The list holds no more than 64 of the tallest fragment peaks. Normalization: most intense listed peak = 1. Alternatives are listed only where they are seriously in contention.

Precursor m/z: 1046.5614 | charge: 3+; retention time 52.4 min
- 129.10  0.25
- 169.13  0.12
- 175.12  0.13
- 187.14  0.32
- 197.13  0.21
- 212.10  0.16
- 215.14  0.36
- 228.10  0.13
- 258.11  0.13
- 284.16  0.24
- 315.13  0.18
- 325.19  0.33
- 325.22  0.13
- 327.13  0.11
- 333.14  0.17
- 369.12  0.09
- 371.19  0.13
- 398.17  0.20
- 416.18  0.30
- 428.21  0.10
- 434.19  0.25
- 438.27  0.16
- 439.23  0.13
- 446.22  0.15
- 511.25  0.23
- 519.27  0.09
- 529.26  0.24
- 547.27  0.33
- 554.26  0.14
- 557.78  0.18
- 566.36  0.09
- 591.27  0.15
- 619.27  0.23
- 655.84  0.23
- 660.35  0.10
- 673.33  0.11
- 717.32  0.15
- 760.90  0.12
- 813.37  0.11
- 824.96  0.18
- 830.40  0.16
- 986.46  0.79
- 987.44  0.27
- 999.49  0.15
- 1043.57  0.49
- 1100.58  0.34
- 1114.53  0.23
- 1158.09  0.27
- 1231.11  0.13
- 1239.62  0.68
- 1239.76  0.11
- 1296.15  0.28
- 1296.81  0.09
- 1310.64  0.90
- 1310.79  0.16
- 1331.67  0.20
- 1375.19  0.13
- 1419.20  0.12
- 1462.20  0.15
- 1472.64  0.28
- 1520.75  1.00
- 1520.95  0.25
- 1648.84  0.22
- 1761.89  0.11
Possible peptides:
#1 ITSSSAIYDNPNLIKPIPVKPSENQQQR, fairly high
Elemental formula: C137H225N39O45
Calculated mass: 3136.6517 Da
Mass error: +3.4 ppm
Backbone bonds with an ion: 8 of 27
Source protein: mRNA-decapping enzyme 1B (DCP1B, Q8IZD4)
Position in protein: 184-211
Ion assignments:
- y8, 986.46
- b2, 215.14
- int(PNL), 325.19
- b6, 547.27
- a2, 187.14
- b3-H2O, 284.16
- b6-H2O, 529.26
- y11++, 655.84
- b2-H2O, 197.13
- y9++, 557.78
- y14++, 824.96
- int(SSSA), 333.14
- int(PNLI), 438.27
- int(NPNL), 439.23
- y1, 175.12
- int(PVK), 325.22
- b4-H2O, 371.19
- int(DNP), 327.13
- y5, 673.33
- int(PNLIK), 566.36
- a6, 519.27

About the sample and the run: Species of origin: Homo sapiens. Sample conditions: clinical group: histologically normal; time: adult; material: CD8+ T cells; extract: basic reversed-phase peptide fractionation; method: basic reversed-phase fractionation, LTQ Orbitrap Elite; fraction: 19. Proteins were digested with trypsin. Fragment ions were generated by HCD.